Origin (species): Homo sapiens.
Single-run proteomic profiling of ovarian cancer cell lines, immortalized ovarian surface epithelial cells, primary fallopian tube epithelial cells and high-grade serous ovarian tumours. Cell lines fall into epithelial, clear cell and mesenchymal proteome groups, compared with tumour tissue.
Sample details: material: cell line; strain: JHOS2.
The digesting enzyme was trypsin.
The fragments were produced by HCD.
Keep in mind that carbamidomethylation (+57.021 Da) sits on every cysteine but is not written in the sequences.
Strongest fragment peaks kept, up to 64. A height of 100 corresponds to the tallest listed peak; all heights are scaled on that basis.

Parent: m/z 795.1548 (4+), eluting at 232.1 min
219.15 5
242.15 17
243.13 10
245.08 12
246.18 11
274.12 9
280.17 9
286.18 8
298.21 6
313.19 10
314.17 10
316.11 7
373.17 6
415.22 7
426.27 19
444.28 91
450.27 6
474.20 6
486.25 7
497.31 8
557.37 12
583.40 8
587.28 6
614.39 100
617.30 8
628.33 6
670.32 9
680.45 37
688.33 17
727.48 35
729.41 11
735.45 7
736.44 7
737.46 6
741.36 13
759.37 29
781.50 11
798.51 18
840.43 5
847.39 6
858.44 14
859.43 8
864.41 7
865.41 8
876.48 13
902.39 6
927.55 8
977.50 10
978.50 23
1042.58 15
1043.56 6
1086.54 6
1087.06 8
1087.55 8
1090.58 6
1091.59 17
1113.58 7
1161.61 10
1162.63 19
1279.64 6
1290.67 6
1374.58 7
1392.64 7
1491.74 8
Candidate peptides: {"TAIEAMAAVFGGTQSLHTNSFDEALGLPTVK as its M+1 isotope": "90%"}
Intensity explained: 55%; Organism: Homo sapiens; Neutral mass: 3176.590 Da (M+1 peak); Stretches of unproven order: T1-I3, F10-F21, G26-L27, P28-T29, V30-K31
Identified fragments:
242.15 → internal AAV
245.08 → internal DE
246.18 → y2
274.12 → internal AMA
286.18 → b3
314.17 → internal AIE
316.11 → internal DEA
415.22 → b4
426.27 → y4-H2O
444.28 → y4
486.25 → b5
614.39 → y6
617.30 → b6
670.32 → b7-H2O
688.33 → b7
727.48 → y7
741.36 → b8-H2O
759.37 → b8
798.51 → y8
840.43 → b9-H2O
858.44 → b9
927.55 → y9
1042.58 → y10